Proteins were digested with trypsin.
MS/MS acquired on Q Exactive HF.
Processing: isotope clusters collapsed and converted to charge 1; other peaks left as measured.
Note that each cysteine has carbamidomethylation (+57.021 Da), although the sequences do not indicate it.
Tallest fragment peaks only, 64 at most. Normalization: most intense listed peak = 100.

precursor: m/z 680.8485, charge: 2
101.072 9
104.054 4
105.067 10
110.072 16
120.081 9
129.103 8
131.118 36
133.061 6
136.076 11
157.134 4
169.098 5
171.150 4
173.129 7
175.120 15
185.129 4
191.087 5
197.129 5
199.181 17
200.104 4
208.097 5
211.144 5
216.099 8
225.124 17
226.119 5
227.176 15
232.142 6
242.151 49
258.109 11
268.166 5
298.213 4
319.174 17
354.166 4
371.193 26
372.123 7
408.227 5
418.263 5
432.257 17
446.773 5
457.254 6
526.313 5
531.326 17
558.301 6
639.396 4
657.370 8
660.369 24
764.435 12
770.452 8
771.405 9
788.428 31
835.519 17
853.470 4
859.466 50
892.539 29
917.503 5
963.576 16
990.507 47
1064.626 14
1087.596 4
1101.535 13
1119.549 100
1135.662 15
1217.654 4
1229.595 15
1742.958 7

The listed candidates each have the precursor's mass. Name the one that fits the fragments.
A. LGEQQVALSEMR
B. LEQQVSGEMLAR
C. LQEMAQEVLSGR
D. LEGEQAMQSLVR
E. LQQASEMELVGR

(C)
b and y ions that find a matching peak: 1 for A, 3 for B, 12 for C, 1 for D and 4 for E.

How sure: 0.99
Matched peaks:
- immonium Q, 101.072
- immonium M, 104.054
- y(1), 175.120
- int AQ, 200.104
- b(2)-NH3, 225.124
- y(2), 232.142
- b(2), 242.151
- int QE, 258.109
- y(3), 319.174
- b(3)-NH3, 354.166
- b(3), 371.193
- y(4), 432.257
- y(5), 531.326
- y(6), 660.369
- y(7)-NH3, 771.405
- y(7), 788.428
- y(8), 859.466
- y(9), 990.507
- y(10)-H2O, 1101.535
- y(10), 1119.549
- y(11)-H2O, 1229.595